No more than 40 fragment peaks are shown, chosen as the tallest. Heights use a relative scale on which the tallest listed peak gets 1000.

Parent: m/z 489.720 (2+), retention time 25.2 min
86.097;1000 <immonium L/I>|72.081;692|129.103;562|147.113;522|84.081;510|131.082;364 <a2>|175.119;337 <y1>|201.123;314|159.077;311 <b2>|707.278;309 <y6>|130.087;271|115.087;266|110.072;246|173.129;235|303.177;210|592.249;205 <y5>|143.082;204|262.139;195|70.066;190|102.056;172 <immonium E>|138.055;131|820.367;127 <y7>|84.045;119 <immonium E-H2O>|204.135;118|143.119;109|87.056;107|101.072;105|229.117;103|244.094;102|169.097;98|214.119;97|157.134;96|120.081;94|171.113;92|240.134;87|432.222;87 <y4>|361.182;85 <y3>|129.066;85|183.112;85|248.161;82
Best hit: SALDC[Carbamidomethyl]AGER (0.99)
Elemental formula: C37H63N13O16S
Theoretical neutral mass: 977.4236 Da
Bonds covered: 6 of 8

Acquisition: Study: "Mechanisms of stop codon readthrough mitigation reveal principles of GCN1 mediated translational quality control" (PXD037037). Species listed for the study: Caenorhabditis elegans and Homo sapiens. The protease here was trypsin. Fragmentation by HCD; spectra measured on Q Exactive HF.